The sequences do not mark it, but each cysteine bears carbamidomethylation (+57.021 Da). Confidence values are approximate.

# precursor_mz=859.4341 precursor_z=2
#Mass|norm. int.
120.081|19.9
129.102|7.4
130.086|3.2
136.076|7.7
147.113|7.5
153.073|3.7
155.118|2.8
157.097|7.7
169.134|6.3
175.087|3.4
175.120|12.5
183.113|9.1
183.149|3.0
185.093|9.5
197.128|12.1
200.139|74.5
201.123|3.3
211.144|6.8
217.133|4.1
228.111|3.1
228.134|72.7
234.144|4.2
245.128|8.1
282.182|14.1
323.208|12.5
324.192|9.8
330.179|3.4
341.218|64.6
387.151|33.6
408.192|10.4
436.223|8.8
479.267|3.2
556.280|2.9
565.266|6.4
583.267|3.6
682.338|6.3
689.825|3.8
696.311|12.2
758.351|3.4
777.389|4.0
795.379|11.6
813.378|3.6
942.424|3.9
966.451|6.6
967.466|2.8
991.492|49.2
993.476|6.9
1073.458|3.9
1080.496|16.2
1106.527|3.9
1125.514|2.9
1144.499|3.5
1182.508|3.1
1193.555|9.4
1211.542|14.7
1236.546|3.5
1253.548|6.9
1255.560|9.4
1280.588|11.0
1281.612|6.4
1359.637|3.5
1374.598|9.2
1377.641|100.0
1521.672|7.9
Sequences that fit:
1. NLLPSSDPVVMEMASK | 90%
Elemental formula: C73H124N18O25S2; Matched intensity: 70%; Bonds covered: 12 of 15; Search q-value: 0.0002; Protein: Serine/threonine-protein kinase mTOR (Mtor, Q9JLN9); Position in protein: 113-128; Protein's organism: Mus musculus; Neutral mass: 1716.854 Da
Peaks accounted for: 1377.641 y13; 200.139 a2; 228.134 b2; 341.218 b3; 991.492 y9; 387.151 internal PSSD; 323.208 b3-18; 696.311 y6; 197.128 internal PV; 795.379 y7; 1280.588 y12; 324.192 b3-17; 185.093 internal PS; 1193.555 y11; 436.223 y4; 157.097 internal PS-28; 147.113 y1; 129.102 y1-18; 211.144 internal LP; 565.266 y5; 169.134 internal PV-28; 234.144 y2; 1106.527 y10; 1359.637 y13-18; 130.086 y1-17; 183.149 internal LP-28; 556.280 internal PVVME

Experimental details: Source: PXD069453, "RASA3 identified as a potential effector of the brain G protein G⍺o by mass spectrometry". The origin of the sample is Mus musculus. Conditions of this sample: material: whole brain lysate immunoprecipitate; treatment: anti-Gαo IP, GDP; dose: 100 µM nucleotide; extract: gel plug in-gel tryptic digest. Proteins were cut into peptides with trypsin. Data were collected with HCD fragmentation on Q Exactive Plus.